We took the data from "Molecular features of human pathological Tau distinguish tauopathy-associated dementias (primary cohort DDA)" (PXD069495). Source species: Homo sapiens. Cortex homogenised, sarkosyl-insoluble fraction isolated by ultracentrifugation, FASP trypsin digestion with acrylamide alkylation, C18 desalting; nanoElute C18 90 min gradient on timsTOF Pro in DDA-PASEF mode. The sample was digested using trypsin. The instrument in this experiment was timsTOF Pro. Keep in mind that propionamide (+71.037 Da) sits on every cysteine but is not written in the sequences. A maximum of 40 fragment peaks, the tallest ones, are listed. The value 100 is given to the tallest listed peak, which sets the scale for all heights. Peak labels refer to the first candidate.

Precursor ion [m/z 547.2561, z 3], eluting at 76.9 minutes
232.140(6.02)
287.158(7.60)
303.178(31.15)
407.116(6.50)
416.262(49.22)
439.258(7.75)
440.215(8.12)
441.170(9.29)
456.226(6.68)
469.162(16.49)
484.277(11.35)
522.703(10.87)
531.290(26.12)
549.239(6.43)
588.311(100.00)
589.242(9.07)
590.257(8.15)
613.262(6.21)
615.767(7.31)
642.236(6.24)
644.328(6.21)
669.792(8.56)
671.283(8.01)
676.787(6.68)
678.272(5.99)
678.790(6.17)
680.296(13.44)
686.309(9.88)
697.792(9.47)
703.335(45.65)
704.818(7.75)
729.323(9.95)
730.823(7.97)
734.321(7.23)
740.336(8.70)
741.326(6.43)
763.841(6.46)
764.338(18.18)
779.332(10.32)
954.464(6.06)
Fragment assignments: y2 +GR (232.140), y3 +A (303.178), y4 +L (416.262), y5 +D (531.290), y6 +G (588.311), y7 +D (703.335), y13++ (678.790), y15++ +AV (763.841), y7-NH3 (686.309)
Best candidate: LAVEALSSLDGDLAGR, carrying an iron(III) ion in place of three protons (+52.911 Da) at an undetermined site
Chance of being right: 0.90
From protein: Creatine kinase B-type (CKB, P12277)